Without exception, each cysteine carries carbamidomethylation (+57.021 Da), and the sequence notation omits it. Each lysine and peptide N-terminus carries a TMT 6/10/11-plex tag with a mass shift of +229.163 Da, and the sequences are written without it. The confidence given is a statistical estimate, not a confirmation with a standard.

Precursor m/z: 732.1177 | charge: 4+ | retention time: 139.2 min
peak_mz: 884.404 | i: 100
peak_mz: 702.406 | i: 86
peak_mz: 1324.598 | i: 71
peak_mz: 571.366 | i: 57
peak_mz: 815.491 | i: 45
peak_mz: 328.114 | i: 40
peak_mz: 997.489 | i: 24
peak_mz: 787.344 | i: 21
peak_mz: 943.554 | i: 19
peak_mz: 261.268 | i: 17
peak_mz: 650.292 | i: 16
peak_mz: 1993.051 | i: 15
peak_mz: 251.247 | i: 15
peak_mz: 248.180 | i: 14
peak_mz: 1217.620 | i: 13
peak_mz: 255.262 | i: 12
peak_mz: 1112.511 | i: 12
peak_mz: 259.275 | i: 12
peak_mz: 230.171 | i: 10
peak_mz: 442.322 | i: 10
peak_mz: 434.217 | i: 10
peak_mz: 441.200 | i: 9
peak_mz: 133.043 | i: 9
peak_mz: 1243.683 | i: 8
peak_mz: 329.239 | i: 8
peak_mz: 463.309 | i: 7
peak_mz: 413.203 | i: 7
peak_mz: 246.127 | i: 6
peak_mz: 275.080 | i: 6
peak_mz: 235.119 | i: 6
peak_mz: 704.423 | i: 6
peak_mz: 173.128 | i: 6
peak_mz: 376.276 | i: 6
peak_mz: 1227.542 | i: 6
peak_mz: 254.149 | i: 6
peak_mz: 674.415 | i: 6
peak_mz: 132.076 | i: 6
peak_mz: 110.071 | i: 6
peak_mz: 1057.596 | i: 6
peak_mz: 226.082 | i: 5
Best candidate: VIEMIQNCLASLPDDLPHSEAGMR
Posterior probability: 99%
Formula: C121[13C]4H206N33[15N]O40S3; Calculated mass: 2924.4397 Da; Mass error: +0.7 ppm; Intensity explained: 81%; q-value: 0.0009; Organism: Mus musculus; Measured neutral mass: 2924.442 Da; Order taken from the database: L9-L12, S19-E20, A21-R24
What each peak is:
110.071 imm H
133.043 imm C(cam)
230.171 intact tag
235.119 internal PH
275.080 internal NC
328.114 internal PDD
329.239 b1
413.203 internal SLPD
434.217 y4
441.200 internal LPDD
442.322 b2
571.366 b3
650.292 y6
674.415 a4
702.406 b4
787.344 y7
815.491 b5
884.404 y8
943.554 b6
997.489 y9
1057.596 b7
1112.511 y10
1217.620 b8
1227.542 y11
1324.598 y12

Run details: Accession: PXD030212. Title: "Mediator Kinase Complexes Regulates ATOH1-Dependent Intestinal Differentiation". The specimen is from Mus musculus. Organoids lysed in NTEN buffer with protease/phosphatase inhibitors; immunoprecipitation with MED1, MED12, ARID1A or IgG on Protein A/G Dynabeads; TMT isobaric labelling; MS2 acquisition on Orbitrap Exploris 480. Sample details: material: small intestinal organoids. Proteins were cut into peptides with trypsin. Recorded on Orbitrap Exploris 480.